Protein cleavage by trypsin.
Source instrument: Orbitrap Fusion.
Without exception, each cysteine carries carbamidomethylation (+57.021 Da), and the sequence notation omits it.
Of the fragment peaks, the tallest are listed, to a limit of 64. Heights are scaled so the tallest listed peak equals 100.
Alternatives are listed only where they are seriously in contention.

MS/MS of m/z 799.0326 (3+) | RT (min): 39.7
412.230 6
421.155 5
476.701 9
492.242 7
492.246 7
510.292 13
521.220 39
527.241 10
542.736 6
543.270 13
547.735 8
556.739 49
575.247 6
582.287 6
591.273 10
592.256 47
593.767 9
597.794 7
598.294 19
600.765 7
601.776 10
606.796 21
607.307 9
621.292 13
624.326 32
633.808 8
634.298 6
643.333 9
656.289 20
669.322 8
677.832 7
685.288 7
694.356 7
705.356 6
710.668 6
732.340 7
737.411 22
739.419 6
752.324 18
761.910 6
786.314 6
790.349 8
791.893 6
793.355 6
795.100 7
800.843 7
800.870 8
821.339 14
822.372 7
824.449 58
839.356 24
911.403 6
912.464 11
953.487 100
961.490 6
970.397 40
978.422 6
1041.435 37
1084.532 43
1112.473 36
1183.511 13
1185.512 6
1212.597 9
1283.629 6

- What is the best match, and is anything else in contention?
  KYAEEMSMAAAQMESLNSLYK
Probability: 0.99

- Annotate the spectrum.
  internal MSMA at 421.155; b8-H2O²⁺ at 476.701; b4 at 492.246; y4 at 510.292; b9²⁺ at 521.220; b10-H2O²⁺ at 547.735; b10²⁺ at 556.739; b11²⁺ at 592.256; y10-H2O²⁺ at 597.794; y10-NH3²⁺ at 598.294; y10²⁺ at 606.796; y5-NH3 at 607.307; b5 at 621.292; y5 at 624.326; y11-NH3²⁺ at 633.808; b12²⁺ at 656.289; y12-NH3²⁺ at 669.322; y12²⁺ at 677.832; y6 at 737.411; b6 at 752.324; prec-NH3³⁺ at 793.355; b7-H2O at 821.339; y7 at 824.449; b7 at 839.356; y8 at 953.487; b8 at 970.397; b18-NH3²⁺ at 978.422; b9 at 1041.435; y9 at 1084.532; b10 at 1112.473; b11 at 1183.511; y10 at 1212.597; y11 at 1283.629

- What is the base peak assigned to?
  The identity of the m/z 953.487 peak is y8: the last 8 residues (ESLNSLYK), charge 1+.

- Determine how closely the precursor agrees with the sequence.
  The expected m/z is 799.0375, making the error -6.1 ppm.

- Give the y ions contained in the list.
  y4, y5, y6, y7, y8, y9, y10, y11 and y12.

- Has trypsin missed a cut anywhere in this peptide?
  1 (after K1).